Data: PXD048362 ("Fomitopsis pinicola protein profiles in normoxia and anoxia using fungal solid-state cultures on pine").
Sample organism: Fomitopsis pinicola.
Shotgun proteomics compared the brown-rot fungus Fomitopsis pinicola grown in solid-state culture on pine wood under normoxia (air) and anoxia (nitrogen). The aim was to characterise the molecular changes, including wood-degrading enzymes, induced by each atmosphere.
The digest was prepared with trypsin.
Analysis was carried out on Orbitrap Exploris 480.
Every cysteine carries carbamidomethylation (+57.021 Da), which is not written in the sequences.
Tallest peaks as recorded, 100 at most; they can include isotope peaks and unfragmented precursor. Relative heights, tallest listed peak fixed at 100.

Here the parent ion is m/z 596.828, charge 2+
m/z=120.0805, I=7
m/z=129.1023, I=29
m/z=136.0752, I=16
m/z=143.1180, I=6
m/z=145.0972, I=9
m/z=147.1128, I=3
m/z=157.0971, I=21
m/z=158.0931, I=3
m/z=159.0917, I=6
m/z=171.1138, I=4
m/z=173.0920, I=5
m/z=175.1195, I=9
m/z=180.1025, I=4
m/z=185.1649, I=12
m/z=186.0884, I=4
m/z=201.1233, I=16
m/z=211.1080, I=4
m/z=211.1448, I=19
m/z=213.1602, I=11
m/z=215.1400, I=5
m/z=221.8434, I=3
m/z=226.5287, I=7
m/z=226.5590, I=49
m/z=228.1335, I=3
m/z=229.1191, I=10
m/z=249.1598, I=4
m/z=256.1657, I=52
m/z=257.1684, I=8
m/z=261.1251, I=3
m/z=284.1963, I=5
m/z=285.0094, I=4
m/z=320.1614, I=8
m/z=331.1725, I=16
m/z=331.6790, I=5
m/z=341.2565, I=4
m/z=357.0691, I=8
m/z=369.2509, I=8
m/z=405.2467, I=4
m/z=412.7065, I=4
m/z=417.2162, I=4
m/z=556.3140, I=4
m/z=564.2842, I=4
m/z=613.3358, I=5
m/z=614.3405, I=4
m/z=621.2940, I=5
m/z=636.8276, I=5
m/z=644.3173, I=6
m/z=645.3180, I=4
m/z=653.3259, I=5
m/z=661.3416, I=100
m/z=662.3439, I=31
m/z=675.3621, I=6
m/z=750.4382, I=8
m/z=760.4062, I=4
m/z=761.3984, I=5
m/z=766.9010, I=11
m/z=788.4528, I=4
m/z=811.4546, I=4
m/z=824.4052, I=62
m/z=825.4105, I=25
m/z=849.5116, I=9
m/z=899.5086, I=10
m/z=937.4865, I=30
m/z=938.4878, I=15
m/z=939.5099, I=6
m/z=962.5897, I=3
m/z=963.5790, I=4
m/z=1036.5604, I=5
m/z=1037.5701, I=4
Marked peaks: 661.3416 y5 | 824.4052 y6 | 256.1657 b3 | 662.3439 y5 M+1 | 937.4865 y7 | 129.1023 a2 | 825.4105 y6 M+1 | 157.0971 b2 | 136.0752 immonium Y | 331.1725 y5 2+ | 938.4878 y7 M+1 | 185.1649 internal VL-CO | 213.1602 internal VL | 175.1195 y1 | 369.2509 b4 | 257.1684 b3 M+1 | 120.0805 immonium F | 644.3173 y5-NH3 | 1036.5604 y8 | 645.3180 y5-NH3 M+1 | 1037.5701 y8 M+1 | 564.2842 y4 | 341.2565 a4 | 412.7065 y6 2+ | 417.2162 y3 | 261.1251 internal YP | 158.0931 y1-NH3
Shortlist: {"GVVLYPFQNR": "99%"}
Chemical formula: C56H85N15O14
Bond coverage: 7 of 9
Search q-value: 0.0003
Neutral mass: 1191.641 Da
Order taken from the database: G1-V2, Q8-N9